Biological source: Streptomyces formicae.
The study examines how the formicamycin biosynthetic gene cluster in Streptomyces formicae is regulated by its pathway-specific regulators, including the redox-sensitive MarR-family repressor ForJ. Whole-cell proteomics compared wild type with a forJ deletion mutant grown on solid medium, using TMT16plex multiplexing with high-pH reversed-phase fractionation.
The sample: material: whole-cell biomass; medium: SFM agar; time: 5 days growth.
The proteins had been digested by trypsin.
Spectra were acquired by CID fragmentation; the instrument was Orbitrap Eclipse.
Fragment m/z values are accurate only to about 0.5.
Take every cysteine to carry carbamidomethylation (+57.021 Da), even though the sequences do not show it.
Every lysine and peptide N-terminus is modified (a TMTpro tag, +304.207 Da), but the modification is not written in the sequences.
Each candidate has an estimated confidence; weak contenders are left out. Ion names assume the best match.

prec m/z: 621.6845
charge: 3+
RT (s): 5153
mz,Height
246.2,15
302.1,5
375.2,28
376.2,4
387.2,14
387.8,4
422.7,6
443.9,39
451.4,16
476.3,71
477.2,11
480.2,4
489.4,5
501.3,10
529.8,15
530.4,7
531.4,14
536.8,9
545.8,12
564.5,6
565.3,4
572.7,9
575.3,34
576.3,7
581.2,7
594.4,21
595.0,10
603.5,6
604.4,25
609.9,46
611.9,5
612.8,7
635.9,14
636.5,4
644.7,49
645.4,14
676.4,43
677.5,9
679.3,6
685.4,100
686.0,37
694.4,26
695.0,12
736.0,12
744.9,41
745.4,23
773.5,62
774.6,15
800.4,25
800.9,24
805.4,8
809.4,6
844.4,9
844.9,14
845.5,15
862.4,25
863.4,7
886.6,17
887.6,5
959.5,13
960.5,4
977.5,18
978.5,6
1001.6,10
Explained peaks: 246.2 is y2 +AR | 375.2 is y3 +E | 476.3 is y4 +T | 575.3 is y5 +V | 676.4 is y6 +T | 805.4 is y7 +E | 862.4 is y8 +G | 977.5 is y9 +D | 489.4 is y9²⁺ | 545.8 is y10²⁺ +I | 531.4 is b2 +LI | 773.5 is b4 +LE | 886.6 is b5 +I | 443.9 is b5²⁺ | 1001.6 is b6 +D | 529.8 is b7²⁺ +G | 594.4 is b8²⁺ +E | 644.7 is b9²⁺ +T | 694.4 is b10²⁺ +V | 744.9 is b11²⁺ +T | 809.4 is b12²⁺ +E | 844.9 is b13²⁺ +A | 422.7 is y8-H2O²⁺ | 959.5 is y9-H2O | 536.8 is y10-H2O²⁺ | 635.9 is b9-H2O²⁺ | 685.4 is b10-H2O²⁺ | 736.0 is b11-H2O²⁺ | 376.2 is y3 M+1 | 477.2 is y4 M+1 | 576.3 is y5 M+1 | 677.5 is y6 M+1 | 774.6 is b4 M+1 | 863.4 is y8 M+1 | 887.6 is b5 M+1 | 978.5 is y9 M+1
Best hit: LILEIDGETVTEAR (0.99)
PTMs: only the fixed ones; Chemical formula: C75[13C]7H140N18[15N]2O28; Calculated monoisotopic mass: 1862.0321 Da; Precursor mass error: -0.3 ppm; Explained intensity: 69%; Protein match: NADH-quinone oxidoreductase subunit D (nuoD, A0A291QDT1); Residues: 60-73; Observed mass: 1862.032 Da; Order taken from the database: L1-I2, L3-E4